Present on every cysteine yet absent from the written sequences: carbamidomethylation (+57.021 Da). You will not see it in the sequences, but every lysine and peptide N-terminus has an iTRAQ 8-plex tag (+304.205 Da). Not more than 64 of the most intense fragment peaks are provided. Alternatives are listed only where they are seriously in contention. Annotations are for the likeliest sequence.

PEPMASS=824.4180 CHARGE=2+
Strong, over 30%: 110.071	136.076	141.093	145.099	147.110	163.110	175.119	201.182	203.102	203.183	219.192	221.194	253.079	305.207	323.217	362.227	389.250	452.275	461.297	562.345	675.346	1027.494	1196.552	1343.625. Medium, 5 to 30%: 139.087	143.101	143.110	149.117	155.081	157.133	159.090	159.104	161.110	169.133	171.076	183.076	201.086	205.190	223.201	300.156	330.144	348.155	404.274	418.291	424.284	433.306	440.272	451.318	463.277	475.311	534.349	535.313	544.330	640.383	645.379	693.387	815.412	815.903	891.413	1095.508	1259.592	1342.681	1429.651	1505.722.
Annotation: y1 +R (175.12); y3 +IT (389.25); y6 +GND (675.35); y8 +SE (891.41); y10 +GF (1095.51); y11 +T (1196.55); b1 +F (452.28); b9 (1259.59); b2-H2O (535.31); a1 (424.28); parent-H2O++ (815.41); parent-NH3++ (815.90)
What it could be:
#1 FTGFSEGNDITR - 0.99
Modified residues: only the fixed ones
Molecular formula: C65[13C]7H110N19[15N]O24
From protein: Putative la protein-like (C7M84_008248, A0A3R7R0A4)
Protein's organism: Penaeus vannamei
Neutral mass: 1646.821 Da
Termini: one end was not made by the enzyme
Stretches of unproven order: G3-F4, S5-E6, G7-D9, I10-T11

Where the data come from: The material is from Penaeus vannamei. Sample details: material: hepatopancreas; treatment: white spot syndrome virus infection; time: 12 h post infection. Proteins were proteolysed with trypsin. Tandem mass spectra were obtained on Q Exactive HF.